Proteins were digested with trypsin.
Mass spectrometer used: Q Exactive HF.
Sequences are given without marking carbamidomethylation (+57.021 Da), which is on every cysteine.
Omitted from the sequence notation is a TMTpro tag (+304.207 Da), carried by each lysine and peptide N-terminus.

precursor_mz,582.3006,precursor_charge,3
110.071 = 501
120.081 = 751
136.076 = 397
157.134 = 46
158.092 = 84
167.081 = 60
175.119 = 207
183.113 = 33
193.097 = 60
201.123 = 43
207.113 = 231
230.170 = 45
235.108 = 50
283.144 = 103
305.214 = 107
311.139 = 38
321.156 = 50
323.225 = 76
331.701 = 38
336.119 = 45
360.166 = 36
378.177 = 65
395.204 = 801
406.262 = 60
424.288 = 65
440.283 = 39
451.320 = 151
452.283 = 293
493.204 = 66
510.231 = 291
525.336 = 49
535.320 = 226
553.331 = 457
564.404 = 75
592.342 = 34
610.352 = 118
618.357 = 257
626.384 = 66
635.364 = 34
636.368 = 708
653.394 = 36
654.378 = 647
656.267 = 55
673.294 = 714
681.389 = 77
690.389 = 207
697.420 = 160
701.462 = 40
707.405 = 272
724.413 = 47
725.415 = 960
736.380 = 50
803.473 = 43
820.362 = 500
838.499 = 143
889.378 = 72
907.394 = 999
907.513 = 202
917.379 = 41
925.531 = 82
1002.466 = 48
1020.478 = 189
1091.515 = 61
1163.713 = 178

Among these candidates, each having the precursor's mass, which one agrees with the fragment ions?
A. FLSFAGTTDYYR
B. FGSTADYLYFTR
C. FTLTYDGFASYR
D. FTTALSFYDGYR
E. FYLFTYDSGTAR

D, i.e. FTTALSFYDGYR. For the b and y ions, the match counts are 2 for A, 2 for B, 3 for C, 14 for D and 2 for E.

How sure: 99%
Interpreted peaks:
907.39 y7
725.42 b4
395.20 y3
120.08 immonium F
673.29 y5
636.37 b3-H2O
654.38 b3
820.36 y6
553.33 b2
136.08 immonium Y
452.28 b1
510.23 y4
707.41 b4-H2O
207.11 SF-CO internal
535.32 b2-H2O
175.12 y1
907.51 b6-H2O
1020.48 y8
697.42 a4
838.50 b5
305.21 intact tag
283.14 FY-CO internal
158.09 y1-NH3
925.53 b6
889.38 y7-H2O
493.20 y4-NH3
626.38 a3
424.29 a1
378.18 y3-NH3
1091.52 y9
656.27 y5-NH3
321.16 y2-NH3
235.11 SF internal
525.34 a2
1002.47 y8-H2O
336.12 YDG internal
201.12 LS internal
311.14 FY internal
183.11 LS-H2O internal